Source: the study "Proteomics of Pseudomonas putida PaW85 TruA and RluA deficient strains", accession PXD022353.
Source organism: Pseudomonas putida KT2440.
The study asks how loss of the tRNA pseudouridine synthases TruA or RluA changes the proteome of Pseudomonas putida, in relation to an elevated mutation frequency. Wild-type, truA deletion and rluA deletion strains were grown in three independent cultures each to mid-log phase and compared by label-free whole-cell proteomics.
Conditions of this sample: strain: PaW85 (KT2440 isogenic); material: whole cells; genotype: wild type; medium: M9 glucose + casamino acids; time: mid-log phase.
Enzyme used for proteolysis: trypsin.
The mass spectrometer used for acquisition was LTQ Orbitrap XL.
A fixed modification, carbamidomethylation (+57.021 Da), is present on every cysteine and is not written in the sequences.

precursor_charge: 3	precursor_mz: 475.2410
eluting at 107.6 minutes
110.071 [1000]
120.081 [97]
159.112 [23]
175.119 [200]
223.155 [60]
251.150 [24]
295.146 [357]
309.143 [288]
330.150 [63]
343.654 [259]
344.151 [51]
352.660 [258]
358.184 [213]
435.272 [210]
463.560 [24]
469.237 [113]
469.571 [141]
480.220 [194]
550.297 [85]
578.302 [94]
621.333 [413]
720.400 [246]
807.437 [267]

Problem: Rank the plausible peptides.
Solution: HLDNHSVADFIR - 99%

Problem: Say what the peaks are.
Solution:
| m/z | ion |
|---|---|
| 175.119 | y1 |
| 435.272 | y3 |
| 550.297 | y4 |
| 621.333 | y5 |
| 720.400 | y6 |
| 807.437 | y7 |
| 251.150 | b2 |
| 480.220 | b4 |
| 309.143 | b5++ |
| 352.660 | b6++ |
| 343.654 | b6-H2O++ |
| 223.155 | a2 |
| 469.237 | precursor-H2O+++ |
| 469.571 | precursor-NH3+++ |
| 110.071 | H immonium |
| 120.081 | F immonium |